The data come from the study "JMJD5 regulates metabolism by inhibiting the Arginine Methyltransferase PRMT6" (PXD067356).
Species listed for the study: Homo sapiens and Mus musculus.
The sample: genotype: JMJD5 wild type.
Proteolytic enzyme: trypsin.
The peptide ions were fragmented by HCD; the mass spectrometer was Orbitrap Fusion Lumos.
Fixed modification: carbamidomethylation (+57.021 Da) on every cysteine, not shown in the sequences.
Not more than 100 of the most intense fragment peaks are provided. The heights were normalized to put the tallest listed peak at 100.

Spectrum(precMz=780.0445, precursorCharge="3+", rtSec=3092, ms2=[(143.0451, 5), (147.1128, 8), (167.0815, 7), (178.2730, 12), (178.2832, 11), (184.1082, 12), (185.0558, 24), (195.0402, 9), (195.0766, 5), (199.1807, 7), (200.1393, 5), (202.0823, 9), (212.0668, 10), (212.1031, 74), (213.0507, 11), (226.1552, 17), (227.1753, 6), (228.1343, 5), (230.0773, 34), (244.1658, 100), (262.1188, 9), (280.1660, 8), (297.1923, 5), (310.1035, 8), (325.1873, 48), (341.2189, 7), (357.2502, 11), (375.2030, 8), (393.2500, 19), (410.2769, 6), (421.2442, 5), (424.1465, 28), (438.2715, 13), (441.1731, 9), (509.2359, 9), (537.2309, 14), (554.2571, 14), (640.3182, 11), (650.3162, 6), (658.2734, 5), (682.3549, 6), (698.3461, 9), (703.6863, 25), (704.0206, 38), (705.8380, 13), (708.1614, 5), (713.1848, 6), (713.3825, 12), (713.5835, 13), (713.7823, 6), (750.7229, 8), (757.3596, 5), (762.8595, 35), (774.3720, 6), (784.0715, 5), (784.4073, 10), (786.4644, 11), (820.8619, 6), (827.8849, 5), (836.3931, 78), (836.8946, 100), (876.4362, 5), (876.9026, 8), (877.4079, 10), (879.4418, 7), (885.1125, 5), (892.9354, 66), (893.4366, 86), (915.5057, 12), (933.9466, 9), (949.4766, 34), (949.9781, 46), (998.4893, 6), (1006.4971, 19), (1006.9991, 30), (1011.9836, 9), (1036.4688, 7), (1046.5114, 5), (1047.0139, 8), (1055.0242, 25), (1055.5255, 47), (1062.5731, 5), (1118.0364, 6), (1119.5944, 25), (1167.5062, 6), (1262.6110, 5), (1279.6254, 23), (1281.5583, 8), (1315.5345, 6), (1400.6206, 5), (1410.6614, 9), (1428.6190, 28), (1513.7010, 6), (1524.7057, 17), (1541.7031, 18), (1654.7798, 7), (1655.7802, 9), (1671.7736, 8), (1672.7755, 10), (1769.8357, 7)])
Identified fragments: 836.8946 is y13++ isotope, 244.1658 is y2, 893.4366 is y14++ isotope, 836.3931 is y13++, 212.1031 is int NP, 892.9354 is y14++, 325.1873 is int PNL, 1055.5255 is y17++ isotope, 949.9781 is y15++ isotope, 704.0206 is y17+++ isotope, 762.8595 is y12++, 949.4766 is y15++, 230.0773 is b2, 1006.9991 is y16++ isotope, 424.1465 is b4-NH3, 1119.5944 is y9, 1055.0242 is y17++, 703.6863 is y17+++, 1279.6254 is y10, 1006.4971 is y16++, 1524.7057 is y12, 226.1552 is y2-H2O, 537.2309 is b5-NH3, 554.2571 is b5, 438.2715 is int PNLL, 705.8380 is y11++, 915.5057 is y7, 184.1082 is int NP-CO, 640.3182 is y10++, 357.2502 is y3, 213.0507 is b2-NH3, 786.4644 is y6, 1672.7755 is y13 isotope, 212.0668 is b2-H2O, 441.1731 is b4, 202.0823 is a2, 262.1188 is int FN, 1410.6614 is y11, 375.2030 is int LFN, 1671.7736 is y13, 147.1128 is y1, 310.1035 is b3-NH3, 1047.0139 is y17-NH3++ isotope, 341.2189 is int NLL, 199.1807 is int LL-CO, 227.1753 is int LL, 650.3162 is b6-NH3, 774.3720 is precursor-NH3+++, 827.8849 is y13-NH3++, 200.1393 is int NL-CO, 1062.5731 is y8, 1046.5114 is y17-NH3++, 1262.6110 is y10-NH3, 228.1343 is int NL
Top candidate: DNPNLLFNMCGFECRILPK (prob. 99%)
Elemental formula: C102H160N28O29S3 | Calculated monoisotopic mass: 2337.1068 Da | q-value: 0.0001 | Measured neutral mass: 2337.112 Da